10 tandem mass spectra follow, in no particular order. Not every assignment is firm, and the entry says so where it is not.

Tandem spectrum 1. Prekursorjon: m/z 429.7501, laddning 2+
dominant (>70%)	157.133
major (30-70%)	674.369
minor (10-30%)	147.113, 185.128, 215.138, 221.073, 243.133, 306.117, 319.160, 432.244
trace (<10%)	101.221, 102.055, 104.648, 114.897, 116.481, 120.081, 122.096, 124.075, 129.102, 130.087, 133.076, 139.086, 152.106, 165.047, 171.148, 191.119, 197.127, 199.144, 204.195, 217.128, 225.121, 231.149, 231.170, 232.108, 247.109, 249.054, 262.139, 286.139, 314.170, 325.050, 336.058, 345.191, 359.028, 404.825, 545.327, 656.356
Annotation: 147.113 -> y1 +K, 262.139 -> y2 +D, 319.160 -> y3 +G, 432.244 -> y4 +L, 545.327 -> y5 +L, 674.369 -> y6 +E, 185.128 -> b2 +LA, 314.170 -> b3 +E, 129.102 -> y1-18, 130.087 -> y1-17, 656.356 -> y6-18, 157.133 -> a2, 215.138 -> internal EL-28, 225.121 -> internal EL-18, 243.133 -> internal EL, 286.139 -> internal LGD, 102.055 -> Imm-E
Proposed sequence: LAELLGDK
Match probability: 0.95
Other candidates: none found
Bonds covered: 6 of 7; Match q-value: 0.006; Measured neutral mass: 857.486 Da; Residues whose order the peaks leave open: L1-A2

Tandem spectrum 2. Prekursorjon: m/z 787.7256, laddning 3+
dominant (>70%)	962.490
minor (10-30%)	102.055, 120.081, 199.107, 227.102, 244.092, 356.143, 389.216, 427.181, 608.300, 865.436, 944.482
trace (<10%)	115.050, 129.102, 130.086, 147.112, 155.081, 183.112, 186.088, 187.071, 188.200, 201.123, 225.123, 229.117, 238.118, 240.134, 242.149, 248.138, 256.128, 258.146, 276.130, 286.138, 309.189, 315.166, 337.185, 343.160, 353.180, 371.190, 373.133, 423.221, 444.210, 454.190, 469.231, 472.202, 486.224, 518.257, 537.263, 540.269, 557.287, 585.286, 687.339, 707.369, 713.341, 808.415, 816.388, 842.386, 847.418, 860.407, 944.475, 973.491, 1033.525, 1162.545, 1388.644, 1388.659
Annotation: 147.112 -> y1 +K, 423.221 -> y3 +FE, 537.263 -> y4 +N, 608.300 -> y5 +A, 707.369 -> y6 +V, 808.415 -> y7 +T, 865.436 -> y8 +G, 962.490 -> y9 +P, 1033.525 -> y10 +A, 1388.659 -> y13 +PEE, 115.050 -> b2 +GG, 244.092 -> b3 +E, 343.160 -> b4 +V, 472.202 -> b5 +E, 585.286 -> b6 +I, 713.341 -> b7 +Q, 860.407 -> b8 +F, 973.491 -> b9 +L, 129.102 -> y1-18, 130.086 -> y1-17, 258.146 -> y2-18, 847.418 -> y8-18, 944.482 -> y9-18, 816.388 -> y15-17^2, 454.190 -> b5-18, 315.166 -> a4, 444.210 -> a5, 557.287 -> a6, 155.081 -> internal PG, 183.112 -> internal TV-18, 186.088 -> internal AN, 187.071 -> internal GE, 199.107 -> internal PE-28, 201.123 -> internal TV, 227.102 -> internal PE, 229.117 -> internal EV, 238.118 -> internal PGT-18, 242.149 -> internal IQ, 256.128 -> internal PGT, 286.138 -> internal GEV, 353.180 -> internal EIQ-18, 356.143 -> internal PEE, 371.190 -> internal EIQ, 389.216 -> internal IQF, 427.181 -> internal PEEA, 518.257 -> internal EIQF, 102.055 -> Imm-E, 120.081 -> Imm-F
Proposed sequence: GGEVEIQFLPEEAPGTVANFEK
Match probability: 0.99
Other candidates: none found
Bonds covered: 17 of 21; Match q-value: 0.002; Measured neutral mass: 2360.155 Da; Residues whose order the peaks leave open: P10-E12, F20-E21

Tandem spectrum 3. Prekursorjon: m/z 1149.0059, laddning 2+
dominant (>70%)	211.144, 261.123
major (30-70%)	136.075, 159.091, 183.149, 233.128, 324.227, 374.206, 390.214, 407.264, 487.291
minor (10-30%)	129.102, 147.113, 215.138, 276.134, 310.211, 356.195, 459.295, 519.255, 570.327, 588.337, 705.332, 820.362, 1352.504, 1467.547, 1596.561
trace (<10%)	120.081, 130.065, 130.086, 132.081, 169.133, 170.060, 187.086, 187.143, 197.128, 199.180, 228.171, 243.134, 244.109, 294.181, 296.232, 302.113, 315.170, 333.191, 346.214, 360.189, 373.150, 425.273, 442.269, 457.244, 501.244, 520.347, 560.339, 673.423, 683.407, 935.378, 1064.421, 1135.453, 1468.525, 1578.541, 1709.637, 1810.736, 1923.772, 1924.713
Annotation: 147.113 -> y1 +K, 333.191 -> y2 +W, 390.214 -> y3 +G, 519.255 -> y4 +E, 705.332 -> y5 +W, 820.362 -> y6 +D, 935.378 -> y7 +D, 1064.421 -> y8 +E, 1135.453 -> y9 +A, 1352.504 -> y11 +GC(cam), 1467.547 -> y12 +D, 1596.561 -> y13 +E, 1810.736 -> y15 +TI, 1923.772 -> y16 +I, 261.123 -> b2 +YP, 374.206 -> b3 +I, 487.291 -> b4 +I, 588.337 -> b5 +T, 129.102 -> y1-18, 130.086 -> y1-17, 501.244 -> y4-18, 356.195 -> b3-18, 570.327 -> b5-18, 683.407 -> b6-18, 233.128 -> a2, 346.214 -> a3, 459.295 -> a4, 560.339 -> a5, 183.149 -> internal PI-28, 187.143 -> internal IT-28, 197.128 -> internal IT-18, 211.144 -> internal PI, 215.138 -> internal IT, 243.134 -> internal IE, 244.109 -> internal GW, 302.113 -> internal DW, 324.227 -> internal PII, 373.150 -> internal WEG, 425.273 -> internal PIIT, 136.075 -> Imm-Y, 159.091 -> Imm-W
Proposed sequence: YPIITIEDGC(cam)AEDDWEGWK
Match probability: 0.99
Other candidates: none found
Bonds covered: 16 of 18; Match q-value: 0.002; Measured neutral mass: 2295.997 Da; Residues whose order the peaks leave open: Y1-P2, G9-C10

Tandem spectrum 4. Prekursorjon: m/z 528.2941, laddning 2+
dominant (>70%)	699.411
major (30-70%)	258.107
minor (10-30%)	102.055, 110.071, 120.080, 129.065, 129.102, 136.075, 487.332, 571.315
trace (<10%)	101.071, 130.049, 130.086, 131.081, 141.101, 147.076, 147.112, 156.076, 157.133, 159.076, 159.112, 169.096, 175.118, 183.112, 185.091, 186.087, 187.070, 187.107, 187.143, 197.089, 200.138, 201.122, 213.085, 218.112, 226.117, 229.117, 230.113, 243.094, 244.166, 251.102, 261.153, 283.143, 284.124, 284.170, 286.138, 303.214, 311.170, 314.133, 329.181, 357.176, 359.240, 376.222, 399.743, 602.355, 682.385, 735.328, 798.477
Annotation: 147.112 -> y1 +K, 303.214 -> y2 +R, 487.332 -> y4 +AI, 602.355 -> y5 +D, 699.411 -> y6 +P, 798.477 -> y7 +V, 399.743 -> y7^2, 129.065 -> b2 +AG, 258.107 -> b3 +E, 357.176 -> b4 +V, 129.102 -> y1-18, 130.086 -> y1-17, 682.385 -> y6-17, 101.071 -> a2, 230.113 -> a3, 329.181 -> a4, 159.076 -> internal GE-28, 185.091 -> internal PD-28, 187.070 -> internal GE, 201.122 -> internal EV-28, 213.085 -> internal PD, 229.117 -> internal EV, 284.124 -> internal PDA, 286.138 -> internal GEV, 102.055 -> Imm-E
Proposed sequence: AGEVPDAIRK
Match probability: 0.95
Other candidates: none found
Bonds covered: 7 of 9; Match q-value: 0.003; Measured neutral mass: 1054.574 Da; Residues whose order the peaks leave open: A1-G2, A7-I8

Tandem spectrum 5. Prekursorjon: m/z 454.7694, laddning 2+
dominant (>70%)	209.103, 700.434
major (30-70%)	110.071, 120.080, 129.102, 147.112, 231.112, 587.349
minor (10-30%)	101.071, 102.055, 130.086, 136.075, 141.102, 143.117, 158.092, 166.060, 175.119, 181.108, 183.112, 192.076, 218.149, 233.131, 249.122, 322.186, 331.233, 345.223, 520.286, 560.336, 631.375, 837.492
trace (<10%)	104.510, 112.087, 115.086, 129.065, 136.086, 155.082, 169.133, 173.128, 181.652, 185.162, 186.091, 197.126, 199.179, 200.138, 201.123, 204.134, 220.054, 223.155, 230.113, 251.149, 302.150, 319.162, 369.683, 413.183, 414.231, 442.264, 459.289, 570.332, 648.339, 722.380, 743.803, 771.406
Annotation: 175.119 -> y1 +R, 345.223 -> y3 +GL, 587.349 -> y5 +LE, 700.434 -> y6 +I, 837.492 -> y7 +H, 209.103 -> b2 +AH, 322.186 -> b3 +I, 158.092 -> y1-17, 181.108 -> a2, 102.055 -> Imm-E, 110.071 -> Imm-H, 112.087 -> Imm-R-17
Proposed sequence: AHILEGLR
Match probability: 0.75
Other candidates: anything else - 0.25
Measured neutral mass: 907.524 Da

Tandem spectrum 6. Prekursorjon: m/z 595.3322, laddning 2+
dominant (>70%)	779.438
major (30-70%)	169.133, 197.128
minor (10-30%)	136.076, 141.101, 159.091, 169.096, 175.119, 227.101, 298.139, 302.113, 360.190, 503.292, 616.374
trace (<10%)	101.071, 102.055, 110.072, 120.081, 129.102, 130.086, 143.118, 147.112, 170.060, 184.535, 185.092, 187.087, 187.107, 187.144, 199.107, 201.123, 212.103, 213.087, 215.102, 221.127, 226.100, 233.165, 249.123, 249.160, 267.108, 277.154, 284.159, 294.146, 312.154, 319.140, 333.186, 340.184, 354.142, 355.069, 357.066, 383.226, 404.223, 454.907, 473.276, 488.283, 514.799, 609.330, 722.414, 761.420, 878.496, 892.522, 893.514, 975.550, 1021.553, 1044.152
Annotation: 175.119 -> y1 +R, 609.330 -> y5, 722.414 -> y6 +L, 779.438 -> y7 +G, 892.522 -> y8 +I, 1021.553 -> y9 +E, 169.096 -> b2 +AP, 298.139 -> b3 +E, 761.420 -> y7-18, 141.101 -> a2, 340.184 -> internal PEI, 102.055 -> Imm-E, 136.076 -> Imm-Y
Proposed sequence: APEIGLATVYR
Match probability: 0.90
Other candidates: none found
Bonds covered: 6 of 10; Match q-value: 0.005; Measured neutral mass: 1188.650 Da; Residues whose order the peaks leave open: A1-P2, A7-Y10

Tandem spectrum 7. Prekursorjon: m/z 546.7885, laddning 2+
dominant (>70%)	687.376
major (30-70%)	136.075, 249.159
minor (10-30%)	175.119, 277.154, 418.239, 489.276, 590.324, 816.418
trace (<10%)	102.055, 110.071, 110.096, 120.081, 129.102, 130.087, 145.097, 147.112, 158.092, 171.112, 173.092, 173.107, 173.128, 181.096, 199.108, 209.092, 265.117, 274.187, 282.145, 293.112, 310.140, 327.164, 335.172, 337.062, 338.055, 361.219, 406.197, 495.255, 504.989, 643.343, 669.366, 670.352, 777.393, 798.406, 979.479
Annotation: 175.119 -> y1 +R, 489.276 -> y5, 590.324 -> y6 +T, 687.376 -> y7 +P, 816.418 -> y8 +E, 979.479 -> y9 +Y, 277.154 -> b2 +LY, 406.197 -> b3 +E, 158.092 -> y1-17, 669.366 -> y7-18, 670.352 -> y7-17, 798.406 -> y8-18, 249.159 -> a2, 171.112 -> internal PT-28, 181.096 -> internal PT-18, 199.108 -> internal PT, 265.117 -> internal YE-28, 293.112 -> internal YE, 102.055 -> Imm-E, 136.075 -> Imm-Y
Proposed sequence: LYEPTGGSIR
Match probability: 0.98
Other candidates: none found
Bonds covered: 6 of 9; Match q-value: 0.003; Measured neutral mass: 1091.562 Da; Residues whose order the peaks leave open: G6-I9

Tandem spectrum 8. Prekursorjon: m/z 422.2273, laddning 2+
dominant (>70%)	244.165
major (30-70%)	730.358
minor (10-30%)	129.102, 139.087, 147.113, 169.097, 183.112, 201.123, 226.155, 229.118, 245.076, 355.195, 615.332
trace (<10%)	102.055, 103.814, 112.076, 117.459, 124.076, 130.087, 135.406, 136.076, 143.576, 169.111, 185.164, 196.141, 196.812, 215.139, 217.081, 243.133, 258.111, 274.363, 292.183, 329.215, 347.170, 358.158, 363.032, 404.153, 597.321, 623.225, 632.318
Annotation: 147.113 -> y1 +K, 244.165 -> y2 +P, 615.332 -> y5 +ELE, 730.358 -> y6 +D, 229.118 -> b2 +LD, 358.158 -> b3 +E, 129.102 -> y1-18, 130.087 -> y1-17, 226.155 -> y2-18, 355.195 -> y3-18, 597.321 -> y5-18, 201.123 -> a2, 215.139 -> internal EL-28, 217.081 -> internal DE-28, 243.133 -> internal EL, 245.076 -> internal DE, 102.055 -> Imm-E
Proposed sequence: LDELEPK
Match probability: 0.85
Other candidates: anything else - 0.15
Bonds covered: 5 of 6; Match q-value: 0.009; Measured neutral mass: 842.440 Da; Residues whose order the peaks leave open: L4-E5

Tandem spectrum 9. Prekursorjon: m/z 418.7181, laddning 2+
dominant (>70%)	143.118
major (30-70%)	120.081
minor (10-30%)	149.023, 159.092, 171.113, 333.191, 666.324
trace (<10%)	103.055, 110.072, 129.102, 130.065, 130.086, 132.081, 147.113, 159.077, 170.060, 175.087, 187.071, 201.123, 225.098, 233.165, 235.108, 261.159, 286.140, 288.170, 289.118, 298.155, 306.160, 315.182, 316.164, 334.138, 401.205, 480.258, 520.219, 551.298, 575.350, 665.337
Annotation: 147.113 -> y1 +K, 333.191 -> y2 +W, 480.258 -> y3 +F, 551.298 -> y4 +A, 666.324 -> y5 +D, 171.113 -> b2 +GL, 286.140 -> b3 +D, 129.102 -> y1-18, 130.086 -> y1-17, 315.182 -> y2-18, 316.164 -> y2-17, 143.118 -> a2, 159.077 -> internal DA-28, 187.071 -> internal DA, 334.138 -> internal DAF, 520.219 -> internal DAFW, 120.081 -> Imm-F, 159.092 -> Imm-W
Proposed sequence: GLDAFWK
Match probability: 0.85
Other candidates: anything else - 0.15
Bonds covered: 5 of 6; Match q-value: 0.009; Measured neutral mass: 835.422 Da; Residues whose order the peaks leave open: G1-L2

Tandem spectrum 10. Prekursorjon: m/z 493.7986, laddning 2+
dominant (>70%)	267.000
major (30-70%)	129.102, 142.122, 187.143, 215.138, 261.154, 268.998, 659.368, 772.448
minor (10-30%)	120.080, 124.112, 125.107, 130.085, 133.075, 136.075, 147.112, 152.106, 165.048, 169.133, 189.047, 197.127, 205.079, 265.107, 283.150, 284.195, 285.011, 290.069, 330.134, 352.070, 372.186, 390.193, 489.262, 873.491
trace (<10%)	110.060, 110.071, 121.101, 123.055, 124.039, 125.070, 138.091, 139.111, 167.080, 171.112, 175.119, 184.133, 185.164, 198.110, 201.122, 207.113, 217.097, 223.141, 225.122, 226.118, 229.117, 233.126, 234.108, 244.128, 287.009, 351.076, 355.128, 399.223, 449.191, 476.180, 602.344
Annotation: 147.112 -> y1 +K, 261.154 -> y2 +N, 390.193 -> y3 +E, 489.262 -> y4 +V, 602.344 -> y5 +L, 659.368 -> y6 +G, 772.448 -> y7 +L, 873.491 -> y8 +T, 215.138 -> b2 +LT, 129.102 -> y1-18, 130.085 -> y1-17, 244.128 -> y2-17, 372.186 -> y3-18, 197.127 -> b2-18, 187.143 -> a2, 284.195 -> internal LGL
Proposed sequence: LTLGLVENK
Match probability: 0.99
Other candidates: none found
Bonds covered: 8 of 8; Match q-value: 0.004; Measured neutral mass: 985.583 Da; Residues whose order the peaks leave open: none

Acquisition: Peptides were generated by digestion with trypsin. Mass spectrometer: Q Exactive. Fragment m/z values are singly charged equivalents where a charge could be assigned, and as recorded otherwise.